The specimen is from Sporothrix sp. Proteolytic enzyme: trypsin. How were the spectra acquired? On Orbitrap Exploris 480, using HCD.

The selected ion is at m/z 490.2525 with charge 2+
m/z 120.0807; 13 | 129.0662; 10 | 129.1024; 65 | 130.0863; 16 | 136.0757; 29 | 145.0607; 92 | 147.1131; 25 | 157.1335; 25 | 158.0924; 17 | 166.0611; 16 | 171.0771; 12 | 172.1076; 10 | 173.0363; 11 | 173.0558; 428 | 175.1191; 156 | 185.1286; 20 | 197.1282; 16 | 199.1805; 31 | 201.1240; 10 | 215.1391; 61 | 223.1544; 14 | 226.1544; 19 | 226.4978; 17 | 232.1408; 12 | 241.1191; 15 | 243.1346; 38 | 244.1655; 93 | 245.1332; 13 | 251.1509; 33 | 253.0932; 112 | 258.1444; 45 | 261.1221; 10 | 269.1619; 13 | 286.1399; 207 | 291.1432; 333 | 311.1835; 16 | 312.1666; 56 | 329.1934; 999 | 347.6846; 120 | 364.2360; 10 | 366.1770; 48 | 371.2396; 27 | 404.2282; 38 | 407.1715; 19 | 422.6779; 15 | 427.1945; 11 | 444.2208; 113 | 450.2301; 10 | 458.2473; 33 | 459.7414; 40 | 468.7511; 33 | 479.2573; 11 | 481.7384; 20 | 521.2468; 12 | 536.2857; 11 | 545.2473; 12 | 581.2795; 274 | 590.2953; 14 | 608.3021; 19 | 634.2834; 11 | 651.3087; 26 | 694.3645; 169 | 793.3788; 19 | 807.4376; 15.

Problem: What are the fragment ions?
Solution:
m/z 145.0607: a1
m/z 158.0924: y1-NH3
m/z 173.0558: b1
m/z 175.1191: y1
m/z 223.1544: internal IH-CO
m/z 232.1408: y2
m/z 251.1509: internal IH
m/z 253.0932: internal HD
m/z 258.1444: a2
m/z 286.1399: b2
m/z 291.1432: y5^2
m/z 311.1835: y3-H2O
m/z 312.1666: y3-NH3
m/z 329.1934: y3
m/z 347.6846: y6^2
m/z 364.2360: internal IIH
m/z 366.1770: internal IHD
m/z 404.2282: y7^2
m/z 427.1945: y4-NH3
m/z 444.2208: y4
m/z 481.7384: p-NH3^2
m/z 536.2857: b4
m/z 581.2795: y5
m/z 651.3087: b5
m/z 694.3645: y6

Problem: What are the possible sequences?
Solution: [+43.0058]-EIIHDPGR - 0.90

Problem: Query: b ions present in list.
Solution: b1, b2, b4 and b5.